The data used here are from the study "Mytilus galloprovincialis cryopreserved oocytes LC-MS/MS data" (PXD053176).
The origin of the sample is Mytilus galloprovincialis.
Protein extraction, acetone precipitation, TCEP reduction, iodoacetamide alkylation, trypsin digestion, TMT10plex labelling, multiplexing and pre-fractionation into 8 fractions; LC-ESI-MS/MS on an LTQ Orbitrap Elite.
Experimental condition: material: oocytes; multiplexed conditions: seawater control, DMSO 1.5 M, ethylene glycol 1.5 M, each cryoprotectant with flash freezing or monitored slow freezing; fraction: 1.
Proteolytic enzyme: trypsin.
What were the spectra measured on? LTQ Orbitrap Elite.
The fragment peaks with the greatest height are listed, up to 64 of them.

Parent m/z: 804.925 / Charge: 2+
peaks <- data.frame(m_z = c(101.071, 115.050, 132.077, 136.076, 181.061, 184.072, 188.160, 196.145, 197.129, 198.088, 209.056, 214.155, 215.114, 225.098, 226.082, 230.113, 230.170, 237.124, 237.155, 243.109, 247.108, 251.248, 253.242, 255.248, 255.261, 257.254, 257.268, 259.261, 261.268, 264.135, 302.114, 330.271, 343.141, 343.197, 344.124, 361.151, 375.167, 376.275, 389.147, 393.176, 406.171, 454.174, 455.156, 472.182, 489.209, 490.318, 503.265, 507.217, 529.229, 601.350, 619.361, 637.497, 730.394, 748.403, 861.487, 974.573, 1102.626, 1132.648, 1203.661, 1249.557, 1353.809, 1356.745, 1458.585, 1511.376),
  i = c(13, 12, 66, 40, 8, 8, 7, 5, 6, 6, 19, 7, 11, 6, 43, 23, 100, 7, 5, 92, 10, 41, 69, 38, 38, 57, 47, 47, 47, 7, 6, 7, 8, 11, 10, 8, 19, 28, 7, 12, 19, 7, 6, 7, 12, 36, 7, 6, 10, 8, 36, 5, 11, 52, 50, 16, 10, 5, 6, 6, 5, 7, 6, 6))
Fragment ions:
y1+	376.275
y2+	490.318
y3+	619.361
y4+	748.403
y5+	861.487
y6+	974.573
y7+	1102.626
b2+	243.109
b3+	406.171
b4+	507.217
y3-H2O+	601.350
y4-H2O+	730.394
b2-H2O+	225.098
b2-NH3+	226.082
b3-NH3+	389.147
b4-H2O+	489.209
a2+	215.114
TQI internal	343.197
QYT-H2O internal	375.167
QYT internal	393.176
imm(Q)	101.071
imm(Y)	136.076
intact tag	230.170
First choice: NQYTQIIEENK[TMT6plex], secure
PTMs: a TMT 6/10/11-plex tag on K11
Intensity explained: 48%
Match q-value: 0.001
Measured neutral mass: 1607.835 Da
Residues the ladder does not order: N1-Q2